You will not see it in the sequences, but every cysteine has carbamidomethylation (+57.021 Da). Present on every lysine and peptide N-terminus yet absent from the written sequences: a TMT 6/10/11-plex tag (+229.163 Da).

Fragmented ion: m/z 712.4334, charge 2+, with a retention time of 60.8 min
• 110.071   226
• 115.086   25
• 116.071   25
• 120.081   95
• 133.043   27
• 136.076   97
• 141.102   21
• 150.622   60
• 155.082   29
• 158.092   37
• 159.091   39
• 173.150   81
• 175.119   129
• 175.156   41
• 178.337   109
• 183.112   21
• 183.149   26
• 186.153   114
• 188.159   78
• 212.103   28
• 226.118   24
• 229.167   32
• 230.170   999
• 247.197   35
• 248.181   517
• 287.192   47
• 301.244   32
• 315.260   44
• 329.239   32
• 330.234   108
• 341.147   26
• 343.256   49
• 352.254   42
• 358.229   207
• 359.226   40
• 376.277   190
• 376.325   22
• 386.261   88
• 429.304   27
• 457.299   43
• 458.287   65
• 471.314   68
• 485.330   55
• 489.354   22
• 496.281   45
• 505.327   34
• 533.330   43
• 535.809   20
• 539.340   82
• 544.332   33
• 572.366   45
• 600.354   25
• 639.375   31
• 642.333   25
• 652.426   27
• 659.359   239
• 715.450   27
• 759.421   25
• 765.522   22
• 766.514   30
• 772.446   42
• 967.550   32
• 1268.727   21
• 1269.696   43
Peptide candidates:
1. QVSDILYK (very strong)
Modifications: only the fixed ones; Mass error: +2.4 ppm; Neutral mass: 1422.852 Da
Assignments: Y immonium 136.076, whole tag 230.170, a1 330.234, b1 358.229, y1 376.277, a2 429.304, b2 457.299, y2 539.340, b3 544.332, b4-NH3 642.333, y3 652.426, b4 659.359, b5 772.446

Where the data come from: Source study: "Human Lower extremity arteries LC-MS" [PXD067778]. In terms of species, the sample is from Homo sapiens. The sample: material: lower extremity artery. The enzyme used for digestion was trypsin. For these measurements the instrument was TripleTOF 5600 and fragmentation was done by HCD.